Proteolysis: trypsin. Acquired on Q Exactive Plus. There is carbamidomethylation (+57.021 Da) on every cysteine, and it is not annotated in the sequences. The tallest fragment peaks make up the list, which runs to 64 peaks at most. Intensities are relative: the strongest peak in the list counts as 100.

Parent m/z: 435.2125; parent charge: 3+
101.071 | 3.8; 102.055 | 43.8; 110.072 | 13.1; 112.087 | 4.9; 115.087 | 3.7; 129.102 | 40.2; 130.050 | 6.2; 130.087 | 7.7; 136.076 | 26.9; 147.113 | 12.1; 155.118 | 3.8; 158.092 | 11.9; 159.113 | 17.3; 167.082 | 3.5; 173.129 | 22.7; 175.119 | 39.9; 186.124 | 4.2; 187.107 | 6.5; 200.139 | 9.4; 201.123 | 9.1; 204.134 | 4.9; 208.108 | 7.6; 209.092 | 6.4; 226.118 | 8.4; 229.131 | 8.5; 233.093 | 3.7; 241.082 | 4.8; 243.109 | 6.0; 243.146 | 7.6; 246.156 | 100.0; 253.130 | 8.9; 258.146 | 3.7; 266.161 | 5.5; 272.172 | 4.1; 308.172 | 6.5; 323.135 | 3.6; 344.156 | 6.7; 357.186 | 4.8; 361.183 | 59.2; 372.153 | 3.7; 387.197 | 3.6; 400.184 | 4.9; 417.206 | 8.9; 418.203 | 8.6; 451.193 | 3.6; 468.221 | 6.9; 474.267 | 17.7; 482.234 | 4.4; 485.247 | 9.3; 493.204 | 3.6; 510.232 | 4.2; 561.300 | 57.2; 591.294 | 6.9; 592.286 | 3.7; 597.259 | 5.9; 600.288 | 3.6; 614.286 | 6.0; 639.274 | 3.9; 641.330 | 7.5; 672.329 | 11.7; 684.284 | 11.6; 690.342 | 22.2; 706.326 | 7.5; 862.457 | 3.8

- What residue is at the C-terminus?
  Arginine (R)

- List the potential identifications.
  1. NKNQEESIDAR	almost certain

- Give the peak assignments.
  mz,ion
175.119,y_1 +R
246.156,y_2 +A
361.183,y_3 +D
474.267,y_4 +I
561.300,y_5 +S
690.342,y_6 +E
243.146,b_2 +NK
357.186,b_3 +N
485.247,b_4 +Q
614.286,b_5 +E
158.092,y_1-NH3
229.131,y_2-NH3
344.156,y_3-NH3
672.329,y_6-H2O
226.118,b_2-NH3
468.221,b_4-NH3
597.259,b_5-NH3
173.129,internal SI-CO
201.123,internal SI
243.109,internal NQ
372.153,internal NQE
101.071,imm. Q
102.055,imm. E
112.087,imm. R-NH3